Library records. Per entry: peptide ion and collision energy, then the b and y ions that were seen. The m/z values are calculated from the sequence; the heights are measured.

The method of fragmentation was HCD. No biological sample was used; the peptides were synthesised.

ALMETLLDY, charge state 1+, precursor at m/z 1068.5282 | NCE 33
546.2592 999 (b5)
659.3433 576 (b6)
185.1284 517 (b2)
316.1689 494 (b3)
445.2115 458 (b4)
297.1081 259 (y2)
410.1922 129 (y3)
772.4274 106 (b7)
182.0812 71 (y1)
624.3239 47 (y5)
523.2762 35 (y4)
887.4543 35 (b8)

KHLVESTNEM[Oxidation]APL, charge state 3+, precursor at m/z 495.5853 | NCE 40
229.1547 999 (y2)
519.7643 110 (b9^2)
266.1612 100 (b2)
379.2452 100 (b3)
478.3136 90 (b4)
607.3562 80 (b5)
909.4789 80 (b8)
455.2431 70 (b8^2)
1038.5215 70 (b9)
795.4359 50 (b7)
132.1019 40 (y1)
300.1918 40 (y3)
694.3882 30 (b6)
447.2272 20 (y4)
593.2820 20 (b10^2)

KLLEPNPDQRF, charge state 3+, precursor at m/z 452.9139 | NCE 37
450.2459 999 (y3)
662.3256 490 (y5)
565.2729 340 (y4)
484.3130 240 (b4)
331.6665 220 (y5^2)
355.2704 160 (b3)
166.0863 60 (y1)
581.3657 60 (b5)
242.1863 40 (b2)
322.1874 40 (y2)
695.4086 30 (b6)
776.3686 20 (y6)

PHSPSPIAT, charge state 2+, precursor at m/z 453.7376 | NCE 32
120.0655 999 (y1)
322.1510 450 (b3)
191.1026 400 (y2)
716.3726 390 (b7)
506.2358 360 (b5)
235.1190 340 (b2)
302.1479 280 (b6^2)
787.4097 150 (b8)
419.2037 110 (b4)
253.6215 80 (b5^2)